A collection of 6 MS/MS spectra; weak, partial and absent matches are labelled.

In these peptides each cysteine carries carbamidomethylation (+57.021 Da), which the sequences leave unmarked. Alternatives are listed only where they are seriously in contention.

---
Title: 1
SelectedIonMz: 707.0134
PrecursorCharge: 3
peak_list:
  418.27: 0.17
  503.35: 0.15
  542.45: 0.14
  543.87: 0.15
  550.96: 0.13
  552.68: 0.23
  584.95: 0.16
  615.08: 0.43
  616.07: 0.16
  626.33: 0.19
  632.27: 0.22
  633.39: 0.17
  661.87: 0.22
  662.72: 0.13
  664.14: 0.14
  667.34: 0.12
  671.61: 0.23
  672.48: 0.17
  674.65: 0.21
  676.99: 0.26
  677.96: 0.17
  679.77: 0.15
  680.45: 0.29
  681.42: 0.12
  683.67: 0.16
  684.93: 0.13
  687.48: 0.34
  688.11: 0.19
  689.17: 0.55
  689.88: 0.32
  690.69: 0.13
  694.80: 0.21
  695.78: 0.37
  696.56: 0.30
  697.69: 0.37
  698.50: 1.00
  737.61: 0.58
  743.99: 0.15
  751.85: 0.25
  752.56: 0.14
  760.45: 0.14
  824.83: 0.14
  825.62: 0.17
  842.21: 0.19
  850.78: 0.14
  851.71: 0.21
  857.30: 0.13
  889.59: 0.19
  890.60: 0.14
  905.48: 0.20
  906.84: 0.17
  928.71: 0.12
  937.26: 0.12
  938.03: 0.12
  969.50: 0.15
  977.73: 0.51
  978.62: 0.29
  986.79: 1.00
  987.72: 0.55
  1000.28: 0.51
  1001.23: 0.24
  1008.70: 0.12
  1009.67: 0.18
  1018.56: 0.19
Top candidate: TSSMHPAAMSVEEQTITAVK picked at isotope +1 (0.99)
Monoisotopic mass: 2117.0133 Da
Share of listed intensity explained: 19%
Bonds covered: 7 of 19
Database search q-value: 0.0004
Source protein: Pyruvate kinase (CHLRE_05g234700v5, A0A2K3DST4)
Fragment matches: y4 at 418.27, y17+++ or b12++ at 615.08, y6 at 632.27, b13++ at 679.77, b14++ at 743.99, y7 at 760.45, y8 at 889.59, y8 M+1 at 890.60, b18++ at 937.26, b19++ at 986.79, y9 at 1018.56

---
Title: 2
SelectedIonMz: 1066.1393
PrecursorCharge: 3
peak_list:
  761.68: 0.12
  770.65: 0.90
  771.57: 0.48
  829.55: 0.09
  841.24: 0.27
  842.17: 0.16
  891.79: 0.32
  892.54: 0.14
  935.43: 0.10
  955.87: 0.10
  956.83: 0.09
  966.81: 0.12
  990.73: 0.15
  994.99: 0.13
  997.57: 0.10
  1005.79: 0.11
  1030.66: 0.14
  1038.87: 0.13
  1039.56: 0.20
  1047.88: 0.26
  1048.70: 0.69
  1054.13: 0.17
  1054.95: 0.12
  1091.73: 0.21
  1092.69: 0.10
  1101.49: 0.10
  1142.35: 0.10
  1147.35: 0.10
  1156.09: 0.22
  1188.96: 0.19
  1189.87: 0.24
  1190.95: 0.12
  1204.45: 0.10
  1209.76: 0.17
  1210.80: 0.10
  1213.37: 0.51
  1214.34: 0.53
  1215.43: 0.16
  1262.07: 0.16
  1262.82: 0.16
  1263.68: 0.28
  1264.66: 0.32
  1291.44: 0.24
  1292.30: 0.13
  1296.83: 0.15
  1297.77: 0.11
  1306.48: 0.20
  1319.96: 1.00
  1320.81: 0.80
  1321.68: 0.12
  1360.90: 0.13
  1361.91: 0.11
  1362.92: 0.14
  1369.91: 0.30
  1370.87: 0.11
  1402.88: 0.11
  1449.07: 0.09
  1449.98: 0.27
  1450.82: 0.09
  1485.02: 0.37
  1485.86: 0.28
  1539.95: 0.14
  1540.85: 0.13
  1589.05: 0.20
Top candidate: QVACVGGVDQGDVEPMADHFWQTGAMFDK picked at isotope +1 (0.65); alternatively QVACVGGVDQGDVEPMADHFWQ(+0.98)TGAMFDK (0.15); alternatively QVACVGGVDQ(+0.98)GDVEPMADHFWQTGAMFDK (0.05)
Source protein: Pherophorin domain-containing protein (CHLRE_10g449000v5, A0A2K3DB19)
Fragment matches (best match): y20+++ at 770.65, y15++ at 891.79, y16++ at 955.87, y17++ at 1005.79, y19++ at 1091.73, y21++ at 1213.37, b22++ at 1214.34, y22++ at 1262.82, b23++ at 1264.66, y23++ at 1291.44, y24++ at 1319.96, y26++ at 1449.07, y27++ at 1485.02

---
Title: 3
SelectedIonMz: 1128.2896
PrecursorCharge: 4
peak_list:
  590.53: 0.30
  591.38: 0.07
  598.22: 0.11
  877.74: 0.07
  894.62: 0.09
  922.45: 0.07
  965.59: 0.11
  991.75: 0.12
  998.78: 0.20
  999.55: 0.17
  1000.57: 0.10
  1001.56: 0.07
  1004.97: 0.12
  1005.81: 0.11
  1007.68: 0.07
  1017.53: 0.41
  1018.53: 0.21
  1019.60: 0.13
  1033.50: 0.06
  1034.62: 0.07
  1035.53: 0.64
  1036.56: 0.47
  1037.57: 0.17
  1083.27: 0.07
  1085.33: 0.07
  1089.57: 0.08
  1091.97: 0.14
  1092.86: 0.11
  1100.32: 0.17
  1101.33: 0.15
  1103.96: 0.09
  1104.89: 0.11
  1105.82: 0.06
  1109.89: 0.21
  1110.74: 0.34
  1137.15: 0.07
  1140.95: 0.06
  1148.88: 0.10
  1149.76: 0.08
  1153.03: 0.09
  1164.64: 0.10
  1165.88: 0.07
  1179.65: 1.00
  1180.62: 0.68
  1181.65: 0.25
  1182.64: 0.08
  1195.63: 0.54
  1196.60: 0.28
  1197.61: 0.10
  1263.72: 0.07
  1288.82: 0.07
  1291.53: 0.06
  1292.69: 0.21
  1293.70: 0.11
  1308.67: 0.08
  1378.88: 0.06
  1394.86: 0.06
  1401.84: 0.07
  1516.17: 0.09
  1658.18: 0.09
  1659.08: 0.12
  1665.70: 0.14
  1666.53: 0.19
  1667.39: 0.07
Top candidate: M(+15.99)FETFSYLPPLTDEQIAAQVDYIVANGWIPCLEFAEADK picked at isotope +2 (0.25); alternatively M(+15.99)FETFSYLPPLTDEQIAAQVDYIVAN(+0.98)GWIPCLEFAEADK picked at isotope +1 (0.25); alternatively M(+15.99)FETFSYLPPLTDEQ(+0.98)IAAQVDYIVANGWIPCLEFAEADK picked at isotope +1 (0.05)
Fragment matches (best match): y10++ at 590.53, b8-H2O at 1017.53, b8-H2O M+1 at 1018.53, b8 at 1035.53, b8 M+1 at 1036.56, b19++ at 1100.32, y10 at 1179.65, y10 M+1 at 1180.62, b22++ at 1288.82, y11 at 1292.69, y11 M+1 at 1293.70, b24++ at 1394.86, b27++ at 1516.17, b29++ at 1665.70

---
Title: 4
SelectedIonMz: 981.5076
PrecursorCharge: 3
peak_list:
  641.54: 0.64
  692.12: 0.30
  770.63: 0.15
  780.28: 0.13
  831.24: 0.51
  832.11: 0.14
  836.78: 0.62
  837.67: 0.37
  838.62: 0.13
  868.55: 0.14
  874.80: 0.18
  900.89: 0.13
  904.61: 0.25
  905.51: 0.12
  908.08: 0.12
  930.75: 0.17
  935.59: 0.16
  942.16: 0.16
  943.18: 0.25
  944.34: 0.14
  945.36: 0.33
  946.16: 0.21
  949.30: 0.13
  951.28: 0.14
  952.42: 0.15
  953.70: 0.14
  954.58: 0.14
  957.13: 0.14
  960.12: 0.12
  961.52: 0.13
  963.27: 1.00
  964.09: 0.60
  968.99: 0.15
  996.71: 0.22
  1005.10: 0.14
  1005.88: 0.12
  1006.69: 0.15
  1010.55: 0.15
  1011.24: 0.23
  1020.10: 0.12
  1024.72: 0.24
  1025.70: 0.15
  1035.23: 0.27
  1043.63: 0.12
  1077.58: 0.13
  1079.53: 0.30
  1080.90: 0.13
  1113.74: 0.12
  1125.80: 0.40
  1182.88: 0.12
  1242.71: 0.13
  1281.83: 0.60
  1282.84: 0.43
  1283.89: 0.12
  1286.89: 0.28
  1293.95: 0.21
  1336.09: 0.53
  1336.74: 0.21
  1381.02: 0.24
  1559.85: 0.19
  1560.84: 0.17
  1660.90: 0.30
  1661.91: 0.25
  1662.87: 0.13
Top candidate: TGFLGPPLFNESADITPCPGTLTLAVPR picked at isotope +1 (0.30); alternatively TGFLGPPLFN(+0.98)ESADITPCPGTLTLAVPR (0.30)
Fragment matches (best match): y12++ at 641.54, y13++ at 692.12, b16++ at 831.24, b9 at 930.75, y19++ or y10-H2O at 1006.69, y10 at 1024.72, y10 M+1 at 1025.70, b12-H2O at 1242.71, y12 at 1281.83, y12 M+1 at 1282.84, b26++ at 1336.09, b15 at 1559.85, b15 M+1 at 1560.84, b16 at 1660.90, b16 M+1 at 1661.91

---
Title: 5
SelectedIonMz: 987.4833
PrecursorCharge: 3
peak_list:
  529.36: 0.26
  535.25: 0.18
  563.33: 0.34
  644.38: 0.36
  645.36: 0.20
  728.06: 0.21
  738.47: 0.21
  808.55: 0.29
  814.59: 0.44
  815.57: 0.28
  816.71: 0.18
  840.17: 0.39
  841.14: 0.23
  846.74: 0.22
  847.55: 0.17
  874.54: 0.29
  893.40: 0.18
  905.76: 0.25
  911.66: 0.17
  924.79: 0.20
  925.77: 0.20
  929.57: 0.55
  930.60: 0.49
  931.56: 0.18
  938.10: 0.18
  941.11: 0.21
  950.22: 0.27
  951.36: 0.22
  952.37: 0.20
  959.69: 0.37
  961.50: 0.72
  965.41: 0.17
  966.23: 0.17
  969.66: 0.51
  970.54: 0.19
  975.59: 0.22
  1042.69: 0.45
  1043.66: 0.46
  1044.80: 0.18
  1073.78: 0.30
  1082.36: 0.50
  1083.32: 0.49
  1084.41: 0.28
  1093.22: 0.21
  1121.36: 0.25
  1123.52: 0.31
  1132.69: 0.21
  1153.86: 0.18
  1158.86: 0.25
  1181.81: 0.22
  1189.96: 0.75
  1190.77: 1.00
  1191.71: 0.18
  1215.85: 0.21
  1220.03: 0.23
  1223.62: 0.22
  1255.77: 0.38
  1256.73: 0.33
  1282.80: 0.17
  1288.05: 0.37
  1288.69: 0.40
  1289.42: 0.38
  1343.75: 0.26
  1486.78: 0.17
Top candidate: EPSAPVPESHVTESGPSDIIDGIDSPAVR picked at isotope +2 (0.90)
Monoisotopic mass: 2957.4254 Da
Share of listed intensity explained: 24%
Bonds covered: 8 of 28
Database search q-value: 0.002
Source protein: V-SNARE coiled-coil homology domain-containing protein (CHLRE_12g558250v5, A0A2K3D5P0)
Fragment matches: y5 at 529.36, y6 at 644.38, y6 M+1 at 645.36, y14++ at 728.06, y8 at 814.59, y8 M+1 at 815.57, y27+++ or y9-H2O at 911.66, y9 at 929.57, b19-H2O++ at 950.22, y10 at 1042.69, y23++ at 1189.96, b24++ at 1215.85, y25++ at 1288.05, b15-H2O at 1486.78

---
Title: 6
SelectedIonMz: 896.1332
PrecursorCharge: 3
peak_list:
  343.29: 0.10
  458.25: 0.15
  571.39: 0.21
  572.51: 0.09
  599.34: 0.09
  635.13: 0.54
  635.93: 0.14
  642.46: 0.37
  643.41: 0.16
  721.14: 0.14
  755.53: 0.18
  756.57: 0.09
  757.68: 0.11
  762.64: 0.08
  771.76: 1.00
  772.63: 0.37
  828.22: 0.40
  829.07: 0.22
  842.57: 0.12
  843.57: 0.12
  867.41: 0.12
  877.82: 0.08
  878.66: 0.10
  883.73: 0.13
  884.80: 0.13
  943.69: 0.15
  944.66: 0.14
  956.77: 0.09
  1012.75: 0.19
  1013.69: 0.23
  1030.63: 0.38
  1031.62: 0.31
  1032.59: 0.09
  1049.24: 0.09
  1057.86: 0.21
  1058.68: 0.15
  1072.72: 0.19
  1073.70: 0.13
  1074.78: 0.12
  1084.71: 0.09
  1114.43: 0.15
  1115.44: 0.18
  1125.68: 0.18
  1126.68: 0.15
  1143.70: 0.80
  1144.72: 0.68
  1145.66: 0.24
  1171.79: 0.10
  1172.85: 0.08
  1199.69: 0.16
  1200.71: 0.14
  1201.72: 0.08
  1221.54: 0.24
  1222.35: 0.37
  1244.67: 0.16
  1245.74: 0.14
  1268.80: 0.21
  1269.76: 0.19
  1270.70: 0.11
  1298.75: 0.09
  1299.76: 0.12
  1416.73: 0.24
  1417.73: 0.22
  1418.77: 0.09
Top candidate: IELETDDTLITGDPVETSLALDVPK picked at isotope +2 (0.99)
Monoisotopic mass: 2683.3691 Da
Share of listed intensity explained: 65%
Bonds covered: 13 of 24
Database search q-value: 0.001
Source protein: Peptidase M11 gametolysin domain-containing protein (CHLRE_03g144564v5, A8J363)
Fragment matches: y3 at 343.29, y4 at 458.25, y5 at 571.39, y5 M+1 at 572.51, y12++ at 635.13, y6 at 642.46, y6 M+1 at 643.41, y14++ at 721.14, y7 at 755.53, y7 M+1 at 756.57, b14++ at 757.68, y15-H2O++ at 762.64, y15++ at 771.76, y16++ at 828.22, y8 at 842.57, y9 at 943.69, b18-H2O++ at 956.77, b9 at 1030.63, b9 M+1 at 1031.62, b20++ at 1057.86, y10 at 1072.72, y10 M+1 at 1073.70, b21++ at 1114.43, b10-H2O at 1125.68, b10-H2O M+1 at 1126.68, b10 at 1143.70, b10 M+1 at 1144.72, y11 or b22++ at 1171.79, b23++ or y23++ at 1221.54, b11 at 1244.67, b11 M+1 at 1245.74, y12 at 1268.80, b13 at 1416.73, b13 M+1 at 1417.73

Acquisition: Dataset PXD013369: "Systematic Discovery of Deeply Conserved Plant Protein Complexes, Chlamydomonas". The sample was sourced from Chlamydomonas reinhardtii. Co-fractionation mass spectrometry (CF-MS) of Chlamydomonas reinhardtii native protein extracts, used to find conserved plant protein complexes. Whole-organism extract of strain UTEX 90 was separated by size exclusion and by ion exchange chromatography. An attempted nuclear extract of the cell-wall-less strain UTEX 2337 was separated by size exclusion. Each fraction was analysed by LC-MS/MS. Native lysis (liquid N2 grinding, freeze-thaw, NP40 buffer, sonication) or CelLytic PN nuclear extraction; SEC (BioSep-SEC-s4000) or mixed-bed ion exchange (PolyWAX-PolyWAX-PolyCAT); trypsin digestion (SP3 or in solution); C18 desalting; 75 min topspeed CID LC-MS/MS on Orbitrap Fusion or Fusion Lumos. Recorded for this sample: run type: fraction series; strain: UTEX 2337 (cell wall-less); material: whole cells; extract: nuclear extract (CelLytic PN kit); method: size exclusion fractionation (BioSep-SEC-s4000), Orbitrap Fusion; fraction: 27. Enzyme used for proteolysis: trypsin. Fragment m/z values are accurate only to about 0.5.